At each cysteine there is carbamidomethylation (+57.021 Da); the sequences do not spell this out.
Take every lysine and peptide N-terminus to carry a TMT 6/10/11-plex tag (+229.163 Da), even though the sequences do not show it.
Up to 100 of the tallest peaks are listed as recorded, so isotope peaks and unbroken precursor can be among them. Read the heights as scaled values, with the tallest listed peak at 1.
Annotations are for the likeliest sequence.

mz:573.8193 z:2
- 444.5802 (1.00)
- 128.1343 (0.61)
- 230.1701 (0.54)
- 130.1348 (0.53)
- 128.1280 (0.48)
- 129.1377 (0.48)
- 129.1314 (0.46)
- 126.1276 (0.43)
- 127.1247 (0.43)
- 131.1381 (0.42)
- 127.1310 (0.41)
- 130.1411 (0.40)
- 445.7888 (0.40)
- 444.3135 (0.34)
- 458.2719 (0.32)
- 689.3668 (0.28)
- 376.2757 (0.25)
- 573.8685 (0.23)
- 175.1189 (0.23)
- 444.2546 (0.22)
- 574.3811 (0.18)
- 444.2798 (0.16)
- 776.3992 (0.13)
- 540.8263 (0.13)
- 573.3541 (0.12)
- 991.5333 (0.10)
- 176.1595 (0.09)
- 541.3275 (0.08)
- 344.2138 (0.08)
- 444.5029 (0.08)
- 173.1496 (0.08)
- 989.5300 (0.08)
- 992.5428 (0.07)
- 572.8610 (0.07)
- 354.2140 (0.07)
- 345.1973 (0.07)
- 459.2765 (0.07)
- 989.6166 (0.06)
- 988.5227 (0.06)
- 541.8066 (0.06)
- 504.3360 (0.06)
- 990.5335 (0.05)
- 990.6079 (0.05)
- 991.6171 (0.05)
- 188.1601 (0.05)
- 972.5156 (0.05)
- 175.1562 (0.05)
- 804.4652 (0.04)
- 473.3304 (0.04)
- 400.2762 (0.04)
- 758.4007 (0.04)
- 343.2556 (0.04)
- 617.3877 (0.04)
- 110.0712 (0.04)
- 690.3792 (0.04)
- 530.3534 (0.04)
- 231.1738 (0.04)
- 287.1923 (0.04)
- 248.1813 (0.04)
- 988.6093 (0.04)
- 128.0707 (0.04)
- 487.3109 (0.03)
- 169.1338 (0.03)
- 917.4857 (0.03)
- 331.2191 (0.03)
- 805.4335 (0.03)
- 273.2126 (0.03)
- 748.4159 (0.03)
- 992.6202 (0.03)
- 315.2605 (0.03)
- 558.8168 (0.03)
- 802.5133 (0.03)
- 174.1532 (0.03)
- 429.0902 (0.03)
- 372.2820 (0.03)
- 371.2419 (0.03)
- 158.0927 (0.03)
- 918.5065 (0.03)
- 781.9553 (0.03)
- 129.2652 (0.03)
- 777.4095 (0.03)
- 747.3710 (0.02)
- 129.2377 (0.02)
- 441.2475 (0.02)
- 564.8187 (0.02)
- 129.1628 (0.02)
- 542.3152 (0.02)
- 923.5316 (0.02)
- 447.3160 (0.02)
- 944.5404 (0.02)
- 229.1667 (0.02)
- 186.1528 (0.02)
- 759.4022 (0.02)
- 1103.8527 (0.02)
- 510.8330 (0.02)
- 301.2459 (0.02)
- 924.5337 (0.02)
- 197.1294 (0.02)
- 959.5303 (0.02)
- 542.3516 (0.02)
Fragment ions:
reporter ion	126.1276
reporter ion	127.1247
reporter ion	127.1310
reporter ion	128.1280
reporter ion	128.1343
reporter ion	129.1314
reporter ion	129.1377
reporter ion	130.1348
reporter ion	130.1411
reporter ion	131.1381
y1-NH3	158.0927
y1	175.1189
tag ion	230.1701
tag ion M+1	231.1738
b1	287.1923
y3-NH3	354.2140
y3	371.2419
a2	372.2820
b2	400.2762
y4-NH3	441.2475
y4	458.2719
y4 M+1	459.2765
b3	487.3109
precursor-H2O^2+	564.8187
b5	689.3668
y7	747.3710
b6	776.3992
b6 M+1	777.4095
b8	972.5156
Top hit: GLSSDSPVR
Estimated probability: 99%
Other contenders: none
Calculated monoisotopic mass: 1145.6243 Da
Protein match: CDGSH iron-sulfur domain-containing protein 1 (Cisd1, B0K020)
Protein positions: 2-10
Precursor neutral mass: 1145.624 Da
Order not shown by the fragments: S4-D5, P7-V8

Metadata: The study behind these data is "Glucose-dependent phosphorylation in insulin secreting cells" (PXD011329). organism=Rattus norvegicus. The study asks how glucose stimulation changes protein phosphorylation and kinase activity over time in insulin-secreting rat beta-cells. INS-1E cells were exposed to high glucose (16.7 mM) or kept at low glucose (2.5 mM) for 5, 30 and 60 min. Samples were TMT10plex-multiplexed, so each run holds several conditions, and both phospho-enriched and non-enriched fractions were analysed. Experimental condition: strain: INS-1E; material: cell lysate; medium: Krebs-Ringer bicarbonate HEPES buffer; multiplexed conditions: high glucose 16.7 mM and low glucose 2.5 mM at 5, 30 and 60 min. Proteins were proteolysed with trypsin. The peptides were measured on LTQ Orbitrap Elite.